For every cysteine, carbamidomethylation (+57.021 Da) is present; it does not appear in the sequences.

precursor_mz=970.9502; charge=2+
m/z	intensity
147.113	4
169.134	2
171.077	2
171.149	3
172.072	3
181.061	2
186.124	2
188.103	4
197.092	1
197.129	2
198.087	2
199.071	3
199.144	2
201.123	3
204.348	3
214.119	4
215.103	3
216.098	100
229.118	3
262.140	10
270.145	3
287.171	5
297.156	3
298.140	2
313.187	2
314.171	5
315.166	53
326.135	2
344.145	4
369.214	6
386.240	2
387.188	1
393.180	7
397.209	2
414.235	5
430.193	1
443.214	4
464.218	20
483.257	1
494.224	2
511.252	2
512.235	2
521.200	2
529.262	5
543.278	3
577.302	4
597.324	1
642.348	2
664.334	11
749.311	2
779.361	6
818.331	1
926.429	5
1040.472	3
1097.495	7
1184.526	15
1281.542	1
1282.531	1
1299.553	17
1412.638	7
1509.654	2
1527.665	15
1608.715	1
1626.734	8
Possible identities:
1) TNVVDLDSGNFDSIAMDK - 0.99
Chemical formula: C81H129N21O32S; Calculated monoisotopic mass: 1939.8833 Da; Precursor error: +1.3 ppm; Intensity explained: 91%; Backbone bonds with an ion: 16 of 17; Neutral mass: 1939.886 Da
Peak assignments: b2 (216.098), b3 (315.166), y4 (464.218), y12 (1299.553), y14 (1527.665), y11 (1184.526), y6 (664.334), y2 (262.140), y15 (1626.734), y13 (1412.638), y10 (1097.495), y3 (393.180), y7 (779.361), y8 (926.429), internal VVD (314.171), b5 (529.262), b4 (414.235), a3 (287.171), y1 (147.113), internal NV (214.119), a2 (188.103), y5 (577.302), internal DLD (344.145), internal VDLD (443.214), b2-17 (199.071), internal GN (172.072), y9 (1040.472), internal VV-28 (171.149), internal VD (215.103), b3-18 (297.156), internal DL (229.118), internal SI (201.123), b5-18 (511.252), internal VV (199.144), b3-17 (298.140), internal NV-28 (186.124), y14-18 (1509.654), a4 (386.240), b6 (642.348), b4-17 (397.209), b5-17 (512.235), b2-18 (198.087), internal NVV (313.187), internal DSIA (387.188), y12-17 (1282.531), y15-18 (1608.715), y12-18 (1281.542)

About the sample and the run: The digesting enzyme was trypsin. Source instrument: Q Exactive.